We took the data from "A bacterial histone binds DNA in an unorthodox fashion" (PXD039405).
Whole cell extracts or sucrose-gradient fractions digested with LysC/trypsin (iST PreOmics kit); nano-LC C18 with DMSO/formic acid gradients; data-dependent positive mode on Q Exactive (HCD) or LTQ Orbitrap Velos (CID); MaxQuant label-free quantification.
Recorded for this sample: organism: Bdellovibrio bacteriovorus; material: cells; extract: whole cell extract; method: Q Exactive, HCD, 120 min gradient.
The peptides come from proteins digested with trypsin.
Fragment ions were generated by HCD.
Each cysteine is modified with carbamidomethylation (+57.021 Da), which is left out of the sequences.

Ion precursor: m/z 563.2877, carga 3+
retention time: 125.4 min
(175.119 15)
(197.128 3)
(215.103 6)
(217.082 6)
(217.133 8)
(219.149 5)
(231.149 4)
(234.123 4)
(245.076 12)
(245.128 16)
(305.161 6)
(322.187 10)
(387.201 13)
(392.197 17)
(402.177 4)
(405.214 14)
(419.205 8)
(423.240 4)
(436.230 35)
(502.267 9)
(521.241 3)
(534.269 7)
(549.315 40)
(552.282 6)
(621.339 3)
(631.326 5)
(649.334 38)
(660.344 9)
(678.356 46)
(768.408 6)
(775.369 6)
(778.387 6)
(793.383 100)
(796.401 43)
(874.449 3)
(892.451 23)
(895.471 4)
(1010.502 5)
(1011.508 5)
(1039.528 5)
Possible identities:
  KFEPFFVDELNFR (0.99)
Mods: none | Molecular formula: C82H114N18O21 | Calculated monoisotopic mass: 1686.8406 Da | Intensity explained: 93% | Bond coverage: 10 of 12 | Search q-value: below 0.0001 | Source protein: Isoleucine--tRNA ligase (ileS, Q6MKX0) | Neutral mass: 1686.841 Da
Annotation: y1 (175.119); int. VD (215.103); int. DE-CO (217.082); int. PF-CO (217.133); int. DE (245.076); int. PF (245.128); y2-NH3 (305.161); y2 (322.187); b3-H2O (387.201); int. PFF (392.197); b3 (405.214); y3-NH3 (419.205); y3 (436.230); b4 (502.267); int. FEPF (521.241); y4 (549.315); a5 (621.339); b5-H2O (631.326); b5 (649.334); y5-H2O (660.344); y5 (678.356); a6 (768.408); y6-H2O (775.369); b6-H2O (778.387); y6 (793.383); b6 (796.401); y7-H2O (874.449); y7 (892.451); b7 (895.471); b8 (1010.502); b8 isotope (1011.508); y8 (1039.528)